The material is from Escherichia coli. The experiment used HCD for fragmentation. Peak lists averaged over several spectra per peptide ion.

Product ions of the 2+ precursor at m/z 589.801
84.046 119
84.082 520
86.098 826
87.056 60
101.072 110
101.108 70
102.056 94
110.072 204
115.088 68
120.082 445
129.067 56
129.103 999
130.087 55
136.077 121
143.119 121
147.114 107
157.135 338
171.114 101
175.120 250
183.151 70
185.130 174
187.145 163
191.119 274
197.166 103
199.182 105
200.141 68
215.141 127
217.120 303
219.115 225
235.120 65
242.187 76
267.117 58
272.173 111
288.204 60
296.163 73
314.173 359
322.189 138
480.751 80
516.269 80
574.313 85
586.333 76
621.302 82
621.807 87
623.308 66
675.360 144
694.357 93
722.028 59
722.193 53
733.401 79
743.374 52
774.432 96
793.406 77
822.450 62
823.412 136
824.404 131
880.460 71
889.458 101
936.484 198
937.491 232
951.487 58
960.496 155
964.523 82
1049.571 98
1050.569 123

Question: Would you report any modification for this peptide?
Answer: None to report.

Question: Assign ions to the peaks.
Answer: 110.072 -> imm H, 120.082 -> imm F, 136.077 -> imm Y, 175.120 -> y1, 191.119 -> a2, 219.115 -> b2, 480.751 -> y8^2, 516.269 -> y9^2, 574.313 -> y4, 675.360 -> y5, 774.432 -> y6, 823.412 -> b8-H2O, 824.404 -> b8-H2O isotope, 889.458 -> y7, 960.496 -> y8

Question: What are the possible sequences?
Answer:
- FAADVTHVYR: 0.99

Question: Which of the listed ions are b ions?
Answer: b2.

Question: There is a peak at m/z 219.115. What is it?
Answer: Peak at m/z 219.115, assigned b2: the first 2 residues (FA), charge 1+.

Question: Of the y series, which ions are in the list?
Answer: y1, y4, y5, y6, y7, y8 and y9.